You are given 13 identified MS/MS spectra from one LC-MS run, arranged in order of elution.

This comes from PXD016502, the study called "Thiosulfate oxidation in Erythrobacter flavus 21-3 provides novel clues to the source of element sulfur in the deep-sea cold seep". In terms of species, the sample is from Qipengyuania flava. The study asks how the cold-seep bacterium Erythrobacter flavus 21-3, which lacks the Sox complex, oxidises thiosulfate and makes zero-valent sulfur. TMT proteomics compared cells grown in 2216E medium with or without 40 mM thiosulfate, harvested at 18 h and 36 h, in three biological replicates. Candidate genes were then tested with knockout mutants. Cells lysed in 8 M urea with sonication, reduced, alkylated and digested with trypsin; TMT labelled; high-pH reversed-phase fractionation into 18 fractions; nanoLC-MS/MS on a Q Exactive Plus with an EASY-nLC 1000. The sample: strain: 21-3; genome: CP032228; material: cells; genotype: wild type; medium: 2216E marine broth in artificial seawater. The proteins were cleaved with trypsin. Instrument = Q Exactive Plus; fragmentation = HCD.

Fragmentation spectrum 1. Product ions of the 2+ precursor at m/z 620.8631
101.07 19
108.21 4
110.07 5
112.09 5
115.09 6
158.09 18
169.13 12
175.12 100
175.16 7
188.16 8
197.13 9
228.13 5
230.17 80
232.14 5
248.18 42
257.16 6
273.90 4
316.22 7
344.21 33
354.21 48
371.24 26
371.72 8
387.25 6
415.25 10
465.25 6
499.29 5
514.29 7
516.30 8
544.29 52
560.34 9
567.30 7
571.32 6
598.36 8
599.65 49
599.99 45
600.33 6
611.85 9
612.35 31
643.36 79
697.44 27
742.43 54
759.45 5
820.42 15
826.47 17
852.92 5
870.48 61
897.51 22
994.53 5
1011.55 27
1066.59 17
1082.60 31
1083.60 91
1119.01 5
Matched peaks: 175.12 (y1); 371.24 (y3); 499.29 (y4); 598.36 (y5); 697.44 (y6); 826.47 (y7); 897.51 (y8); 344.21 (b1); 415.25 (b2); 544.29 (b3); 643.36 (b4); 742.43 (b5); 870.48 (b6); 158.09 (y1-NH3); 257.16 (y2-NH3); 354.21 (y3-NH3); 316.22 (a1); 387.25 (a2); 516.30 (a3); 611.85 (prec-H2O 2+); 612.35 (prec-NH3 2+); 169.13 (int PV-CO); 197.13 (int PV); 228.13 (int VQ); 101.07 (imm Q); 112.09 (imm R-NH3); 230.17 (tag ion)
Peptide: (+229.16)-NAEVVQPVR, near certain
Cleavages seen: 7 of 8
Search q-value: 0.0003

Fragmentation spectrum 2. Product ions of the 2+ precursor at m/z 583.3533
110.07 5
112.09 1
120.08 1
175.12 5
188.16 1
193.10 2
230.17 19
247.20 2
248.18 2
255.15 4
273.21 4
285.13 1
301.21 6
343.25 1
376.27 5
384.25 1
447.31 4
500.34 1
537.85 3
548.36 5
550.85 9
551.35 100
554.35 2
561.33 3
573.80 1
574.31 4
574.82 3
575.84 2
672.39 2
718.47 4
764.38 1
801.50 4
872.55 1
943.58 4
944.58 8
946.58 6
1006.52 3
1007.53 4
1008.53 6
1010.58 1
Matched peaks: 376.27 (y1); 447.31 (y2); 548.36 (y3); 718.47 (y5); 301.21 (b1); 384.25 (b2-CH4SO); 554.35 (b4-CH4SO); 273.21 (a1); 551.35 (prec-CH4SO 2+); 230.17 (tag ion)
Peptide: (+229.16)-AM(+15.99)GITAK(+229.16), very likely
Cleavages seen: 5 of 6
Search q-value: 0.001

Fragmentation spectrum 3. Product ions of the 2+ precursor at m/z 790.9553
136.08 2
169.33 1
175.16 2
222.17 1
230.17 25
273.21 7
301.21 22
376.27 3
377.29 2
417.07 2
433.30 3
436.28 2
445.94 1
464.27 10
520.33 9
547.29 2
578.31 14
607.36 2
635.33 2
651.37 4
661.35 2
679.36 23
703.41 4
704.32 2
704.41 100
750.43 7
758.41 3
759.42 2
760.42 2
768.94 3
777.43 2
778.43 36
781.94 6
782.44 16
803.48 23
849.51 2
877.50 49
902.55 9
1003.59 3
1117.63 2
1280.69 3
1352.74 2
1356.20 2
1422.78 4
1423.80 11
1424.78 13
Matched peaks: 376.27 (y1); 433.30 (y2); 520.33 (y3); 607.36 (y4); 704.41 (y5); 803.48 (y6); 902.55 (y7); 1003.59 (y8); 1117.63 (y9); 1280.69 (y10); 301.21 (b1); 464.27 (b2); 578.31 (b3); 679.36 (b4); 778.43 (b5); 877.50 (b6); 661.35 (b4-H2O); 760.42 (b5-H2O); 273.21 (a1); 436.28 (a2); 651.37 (a4); 750.43 (a5); 781.94 (prec-H2O 2+); 782.44 (prec-NH3 2+); 136.08 (imm Y); 230.17 (tag ion)
Peptide: (+229.16)-AYNTVVPSSGK(+229.16), near certain
Cleavages seen: 10 of 10
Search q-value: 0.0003

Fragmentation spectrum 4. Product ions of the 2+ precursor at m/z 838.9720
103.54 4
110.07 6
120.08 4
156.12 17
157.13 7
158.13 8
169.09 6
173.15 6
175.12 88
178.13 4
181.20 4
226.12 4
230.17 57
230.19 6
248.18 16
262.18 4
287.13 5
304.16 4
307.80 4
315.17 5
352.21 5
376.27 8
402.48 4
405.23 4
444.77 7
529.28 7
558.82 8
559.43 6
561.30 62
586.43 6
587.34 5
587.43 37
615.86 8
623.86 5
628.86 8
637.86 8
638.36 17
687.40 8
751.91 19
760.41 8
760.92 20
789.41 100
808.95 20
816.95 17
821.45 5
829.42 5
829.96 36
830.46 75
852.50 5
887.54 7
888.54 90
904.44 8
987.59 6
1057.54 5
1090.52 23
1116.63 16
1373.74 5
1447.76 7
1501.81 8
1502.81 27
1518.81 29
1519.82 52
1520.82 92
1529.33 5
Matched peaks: 175.12 (y1); 304.16 (y2); 561.30 (y5); 789.41 (y7); 904.44 (y8); 1090.52 (y9); 587.43 (b1); 888.54 (b3); 987.59 (b4); 1116.63 (b5); 558.82 (b5 2+); 587.34 (b6 2+); 637.86 (b7 2+); 687.40 (b8 2+); 1502.81 (b9); 751.91 (b9 2+); 287.13 (y2-NH3); 628.86 (b7-H2O 2+); 559.43 (a1); 829.96 (prec-H2O 2+); 830.46 (prec-NH3 2+); 230.17 (tag ion)
Peptide: (+229.16)-K(+229.16)WDVEGTVER, near certain
Cleavages seen: 9 of 9
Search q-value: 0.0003

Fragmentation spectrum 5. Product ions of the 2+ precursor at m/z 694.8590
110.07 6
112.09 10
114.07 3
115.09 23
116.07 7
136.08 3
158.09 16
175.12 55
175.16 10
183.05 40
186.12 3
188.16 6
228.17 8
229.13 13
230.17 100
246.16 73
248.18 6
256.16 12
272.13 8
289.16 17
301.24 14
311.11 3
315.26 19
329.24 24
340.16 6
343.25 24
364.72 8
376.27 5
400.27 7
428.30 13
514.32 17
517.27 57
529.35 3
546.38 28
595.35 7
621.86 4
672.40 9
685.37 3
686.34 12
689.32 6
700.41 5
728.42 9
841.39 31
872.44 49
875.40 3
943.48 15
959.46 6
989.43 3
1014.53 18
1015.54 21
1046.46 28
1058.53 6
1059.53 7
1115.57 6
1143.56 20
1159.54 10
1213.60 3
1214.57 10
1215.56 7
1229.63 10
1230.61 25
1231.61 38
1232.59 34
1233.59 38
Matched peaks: 175.12 (y1); 246.16 (y2); 517.27 (y5); 689.32 (y7); 875.40 (y8); 989.43 (y9); 1046.46 (y10); 343.25 (b1); 400.27 (b2); 514.32 (b3); 872.44 (b6); 943.48 (b7); 1014.53 (b8); 1143.56 (b9); 158.09 (y1-NH3); 229.13 (y2-NH3); 315.26 (a1); 1115.57 (a9); 686.34 (prec-NH3 2+); 112.09 (imm R-NH3); 230.17 (tag ion)
Peptide: (+229.16)-IGNWGDAAEAR, near certain
Cleavages seen: 9 of 10
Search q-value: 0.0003

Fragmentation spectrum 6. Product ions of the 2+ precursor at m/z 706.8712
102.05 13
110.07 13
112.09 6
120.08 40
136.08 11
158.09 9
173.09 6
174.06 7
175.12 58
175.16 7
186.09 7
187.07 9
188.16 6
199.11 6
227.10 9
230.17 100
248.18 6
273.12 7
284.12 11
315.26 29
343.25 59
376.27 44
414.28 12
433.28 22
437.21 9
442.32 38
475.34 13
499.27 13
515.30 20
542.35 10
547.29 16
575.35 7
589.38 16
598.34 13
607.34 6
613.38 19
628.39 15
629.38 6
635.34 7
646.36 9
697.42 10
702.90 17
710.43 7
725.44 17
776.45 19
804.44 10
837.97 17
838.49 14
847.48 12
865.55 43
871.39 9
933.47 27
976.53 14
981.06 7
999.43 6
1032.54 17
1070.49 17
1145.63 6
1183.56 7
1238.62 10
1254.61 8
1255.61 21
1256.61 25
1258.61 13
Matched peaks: 175.12 (y1); 437.21 (y3); 871.39 (y7); 1070.49 (y9); 343.25 (b1); 542.35 (b3); 613.38 (b4); 776.45 (b5); 847.48 (b6); 976.53 (b7); 1238.62 (b9); 158.09 (y1-NH3); 273.12 (y2-NH3); 315.26 (a1); 102.05 (imm E); 112.09 (imm R-NH3); 120.08 (imm F); 136.08 (imm Y); 230.17 (tag ion)
Peptide: (+229.16)-LAQAYAEFDR, near certain
Cleavages seen: 7 of 9
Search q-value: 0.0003

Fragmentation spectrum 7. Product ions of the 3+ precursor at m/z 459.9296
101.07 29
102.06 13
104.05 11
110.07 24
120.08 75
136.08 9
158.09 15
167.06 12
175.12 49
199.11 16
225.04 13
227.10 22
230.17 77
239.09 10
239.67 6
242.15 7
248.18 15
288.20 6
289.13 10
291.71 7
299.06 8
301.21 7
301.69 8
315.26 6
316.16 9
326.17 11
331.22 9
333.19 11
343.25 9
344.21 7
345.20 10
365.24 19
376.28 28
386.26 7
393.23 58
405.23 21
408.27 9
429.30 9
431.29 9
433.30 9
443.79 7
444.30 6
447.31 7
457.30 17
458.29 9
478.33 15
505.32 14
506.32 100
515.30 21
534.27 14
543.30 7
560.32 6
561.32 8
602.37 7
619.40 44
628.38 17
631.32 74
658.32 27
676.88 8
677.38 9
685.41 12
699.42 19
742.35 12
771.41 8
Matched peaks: 175.12 (y1); 405.23 (y3); 534.27 (y4); 631.32 (y5); 316.16 (y5 2+); 393.23 (b1); 506.32 (b2); 619.40 (b3); 158.09 (y1-NH3); 289.13 (y2-NH3); 742.35 (y6-NH3); 365.24 (a1); 478.33 (a2); 326.17 (int PEV); 101.07 (imm Q); 102.06 (imm E); 104.05 (imm M); 136.08 (imm Y); 230.17 (tag ion)
Peptide: (+229.16)-YILQPEVMR, near certain
Cleavages seen: 7 of 8
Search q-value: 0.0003

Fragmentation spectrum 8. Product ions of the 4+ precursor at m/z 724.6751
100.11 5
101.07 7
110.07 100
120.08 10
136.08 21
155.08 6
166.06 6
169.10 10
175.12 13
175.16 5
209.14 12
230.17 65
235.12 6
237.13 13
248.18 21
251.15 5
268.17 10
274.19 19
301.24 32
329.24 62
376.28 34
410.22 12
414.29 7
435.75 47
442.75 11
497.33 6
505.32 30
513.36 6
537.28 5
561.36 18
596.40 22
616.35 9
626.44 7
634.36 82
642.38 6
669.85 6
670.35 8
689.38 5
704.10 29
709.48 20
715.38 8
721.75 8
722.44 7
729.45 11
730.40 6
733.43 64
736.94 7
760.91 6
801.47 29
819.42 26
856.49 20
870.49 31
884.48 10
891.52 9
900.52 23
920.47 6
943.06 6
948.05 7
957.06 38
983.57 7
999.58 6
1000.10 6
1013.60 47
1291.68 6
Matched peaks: 376.28 (y1); 505.32 (y2); 634.36 (y3); 733.43 (y4); 870.49 (y5); 435.75 (y5 2+); 983.57 (y6); 856.49 (y19 3+); 329.24 (b1); 497.33 (b3); 596.40 (b4); 709.48 (b5); 736.94 (b10 2+); 801.47 (b11 2+); 900.52 (b13 2+); 957.06 (b14 2+); 1013.60 (b15 2+); 721.75 (b16 3+); 616.35 (y3-H2O); 891.52 (b13-H2O 2+); 948.05 (b14-H2O 2+); 301.24 (a1); 169.10 (int PA); 209.14 (int HV-CO); 237.13 (int HV); 251.15 (int IH); 268.17 (int PAV); 110.07 (imm H); 136.08 (imm Y); 230.17 (tag ion)
Peptide: (+229.16)-VPAVIYGGK(+229.16)EEPTLIHVEEK(+229.16), near certain
Cleavages seen: 13 of 19
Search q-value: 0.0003

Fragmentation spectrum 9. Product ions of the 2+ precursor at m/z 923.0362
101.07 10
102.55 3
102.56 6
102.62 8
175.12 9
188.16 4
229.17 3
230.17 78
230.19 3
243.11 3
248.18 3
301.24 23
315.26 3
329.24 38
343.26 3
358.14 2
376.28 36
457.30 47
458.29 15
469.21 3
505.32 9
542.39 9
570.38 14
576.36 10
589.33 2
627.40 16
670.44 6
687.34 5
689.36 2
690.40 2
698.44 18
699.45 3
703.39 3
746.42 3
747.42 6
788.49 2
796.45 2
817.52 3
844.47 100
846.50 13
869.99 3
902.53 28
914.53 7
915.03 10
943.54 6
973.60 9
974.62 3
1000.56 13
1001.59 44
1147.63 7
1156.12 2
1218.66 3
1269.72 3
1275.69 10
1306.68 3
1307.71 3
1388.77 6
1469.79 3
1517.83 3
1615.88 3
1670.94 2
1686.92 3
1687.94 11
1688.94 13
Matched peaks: 376.28 (y1); 505.32 (y2); 576.36 (y3); 690.40 (y4); 747.42 (y5); 844.47 (y6); 943.54 (y7); 1000.56 (y8); 1147.63 (y9); 1218.66 (y10); 1275.69 (y11); 1388.77 (y12); 329.24 (b1); 457.30 (b2); 570.38 (b3); 627.40 (b4); 698.44 (b5); 902.53 (b7); 1001.59 (b8); 1269.72 (b11); 1469.79 (b13); 301.24 (a1); 542.39 (a3); 670.44 (a5); 973.60 (a8); 914.53 (prec-NH3 2+); 243.11 (int GNA); 469.21 (int PGNAE); 101.07 (imm Q); 230.17 (tag ion); 915.03 (prec-NH3 2+ 13C)
Peptide: (+229.16)-VQLGAFGVPGNAEK(+229.16), near certain
Cleavages seen: 13 of 13
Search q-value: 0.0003

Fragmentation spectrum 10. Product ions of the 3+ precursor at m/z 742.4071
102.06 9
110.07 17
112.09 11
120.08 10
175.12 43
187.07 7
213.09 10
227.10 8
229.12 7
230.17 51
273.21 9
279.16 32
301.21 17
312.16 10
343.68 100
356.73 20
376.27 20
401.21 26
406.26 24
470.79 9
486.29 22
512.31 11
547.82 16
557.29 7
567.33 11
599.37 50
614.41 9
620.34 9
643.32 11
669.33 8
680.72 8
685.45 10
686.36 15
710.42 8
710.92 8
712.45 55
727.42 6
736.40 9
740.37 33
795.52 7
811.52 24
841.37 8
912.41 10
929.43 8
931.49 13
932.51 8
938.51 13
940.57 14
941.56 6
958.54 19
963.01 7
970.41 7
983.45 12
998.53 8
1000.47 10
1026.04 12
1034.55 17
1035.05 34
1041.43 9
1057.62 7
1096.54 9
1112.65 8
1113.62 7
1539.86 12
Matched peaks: 175.12 (y1); 401.21 (y3); 279.16 (y4 2+); 686.36 (y5); 343.68 (y5 2+); 929.43 (y8); 1000.47 (y9); 557.29 (y10 2+); 643.32 (y12 2+); 963.01 (y18 2+); 301.21 (b1); 486.29 (b3); 599.37 (b4); 712.45 (b5); 811.52 (b6); 940.57 (b7); 1112.65 (b9); 1539.86 (b14); 669.33 (y5-NH3); 841.37 (y7-NH3); 912.41 (y8-NH3); 983.45 (y9-NH3); 1096.54 (y10-NH3); 273.21 (a1); 736.40 (prec-H2O 3+); 227.10 (int PE); 229.12 (int VE); 102.06 (imm E); 112.09 (imm R-NH3); 230.17 (tag ion)
Peptide: (+229.16)-AGQLLVETALAAGDERPER, near certain
Cleavages seen: 13 of 18
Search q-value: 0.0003

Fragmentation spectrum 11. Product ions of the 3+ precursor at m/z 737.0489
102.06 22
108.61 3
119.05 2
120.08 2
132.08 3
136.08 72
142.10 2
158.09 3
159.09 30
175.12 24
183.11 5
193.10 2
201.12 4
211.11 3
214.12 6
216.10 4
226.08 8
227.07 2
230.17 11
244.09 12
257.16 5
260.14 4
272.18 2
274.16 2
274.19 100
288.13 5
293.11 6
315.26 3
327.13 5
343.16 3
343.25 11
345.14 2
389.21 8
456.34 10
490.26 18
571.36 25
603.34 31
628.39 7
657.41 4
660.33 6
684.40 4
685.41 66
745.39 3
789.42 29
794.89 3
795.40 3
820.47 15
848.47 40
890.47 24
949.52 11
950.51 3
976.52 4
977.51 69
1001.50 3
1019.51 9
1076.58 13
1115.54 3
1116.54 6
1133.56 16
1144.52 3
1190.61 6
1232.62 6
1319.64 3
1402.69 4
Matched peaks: 175.12 (y1); 274.19 (y2); 389.21 (y3); 490.26 (y4); 603.34 (y5); 789.42 (y6); 890.47 (y7); 1019.51 (y8); 1133.56 (y9); 1232.62 (y10); 343.25 (b1); 456.34 (b2); 571.36 (b3); 628.39 (b4); 685.41 (b5); 848.47 (b6); 977.51 (b7); 1076.58 (b8); 1190.61 (b9); 158.09 (y1-NH3); 257.16 (y2-NH3); 1001.50 (y8-H2O); 1115.54 (y9-H2O); 1116.54 (y9-NH3); 315.26 (a1); 657.41 (a5); 820.47 (a6); 949.52 (a7); 214.12 (int VN); 216.10 (int NE-CO); 226.08 (int NE-H2O); 244.09 (int NE); 260.14 (int TW-CO); 288.13 (int TW); 293.11 (int YE); 327.13 (int NET-H2O); 343.16 (int EVN); 345.14 (int NET); 102.06 (imm E); 136.08 (imm Y); 159.09 (imm W); 230.17 (tag ion)
Peptide: (+229.16)-LLDGGYEVNETWLTDVR, near certain
Cleavages seen: 16 of 16
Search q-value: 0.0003

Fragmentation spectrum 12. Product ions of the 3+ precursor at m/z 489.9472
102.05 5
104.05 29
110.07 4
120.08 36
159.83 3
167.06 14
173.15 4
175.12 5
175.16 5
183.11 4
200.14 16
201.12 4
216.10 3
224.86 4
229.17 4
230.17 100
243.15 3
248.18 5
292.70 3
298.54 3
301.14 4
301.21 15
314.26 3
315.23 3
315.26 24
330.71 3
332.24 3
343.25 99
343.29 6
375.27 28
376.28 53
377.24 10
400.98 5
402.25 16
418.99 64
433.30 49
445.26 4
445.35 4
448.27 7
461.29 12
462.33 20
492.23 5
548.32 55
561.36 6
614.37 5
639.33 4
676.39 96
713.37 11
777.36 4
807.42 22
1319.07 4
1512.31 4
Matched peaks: 376.28 (y1); 433.30 (y2); 548.32 (y3); 301.21 (b1); 448.27 (b2); 561.36 (b3); 676.39 (b4); 807.42 (b5); 104.05 (imm M); 120.08 (imm F); 230.17 (tag ion)
Peptide: (+229.16)-AFLDMLDGK(+229.16), near certain
Cleavages seen: 8 of 8
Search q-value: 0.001

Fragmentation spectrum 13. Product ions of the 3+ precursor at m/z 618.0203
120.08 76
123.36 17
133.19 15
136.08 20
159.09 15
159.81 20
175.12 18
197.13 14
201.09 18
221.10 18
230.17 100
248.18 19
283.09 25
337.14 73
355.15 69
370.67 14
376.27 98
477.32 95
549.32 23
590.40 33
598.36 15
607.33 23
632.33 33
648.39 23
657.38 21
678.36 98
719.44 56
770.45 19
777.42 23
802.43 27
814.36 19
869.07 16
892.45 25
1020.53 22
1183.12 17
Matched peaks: 376.27 (y1); 477.32 (y2); 590.40 (y3); 719.44 (y4); 607.33 (b3); 678.36 (b4); 892.45 (b6); 1020.53 (b7); 120.08 (imm F); 230.17 (tag ion)
Peptide: (+229.16)-ETFAVDQIEITK(+229.16), near certain
Cleavages seen: 8 of 11
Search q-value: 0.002